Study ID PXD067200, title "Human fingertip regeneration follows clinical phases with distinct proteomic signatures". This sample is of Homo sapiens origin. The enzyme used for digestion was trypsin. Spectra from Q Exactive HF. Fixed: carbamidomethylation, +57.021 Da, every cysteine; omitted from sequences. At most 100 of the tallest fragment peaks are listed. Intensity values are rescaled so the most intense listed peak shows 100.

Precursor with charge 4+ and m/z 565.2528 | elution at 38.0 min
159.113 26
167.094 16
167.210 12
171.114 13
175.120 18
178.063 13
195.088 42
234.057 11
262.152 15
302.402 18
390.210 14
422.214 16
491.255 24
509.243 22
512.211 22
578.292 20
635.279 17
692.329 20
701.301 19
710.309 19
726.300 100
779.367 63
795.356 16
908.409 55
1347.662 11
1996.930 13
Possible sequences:
1. GHGGLSCGLETSGHESNSTQSR: confident
Chemical formula: C87H140N32O37S | Error: +1.9 ppm | Share of listed intensity explained: 78% | Backbone bonds with an ion: 14 of 21 | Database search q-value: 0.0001 | Precursor neutral mass: 2256.982 Da | Order not fixed by the main ion series: G1-H2, G3-L5, E10-H14
Marked peaks:
- 175.120: y1
- 262.152: y2
- 390.210: y3
- 491.255: y4
- 578.292: y5
- 692.329: y6
- 779.367: y7
- 908.409: y8
- 710.309: y13++
- 795.356: y15++
- 195.088: b2
- 422.214: b5
- 509.243: b6
- 726.300: b8
- 701.301: y13-H2O++
- 167.094: a2
- 171.114: internal-GL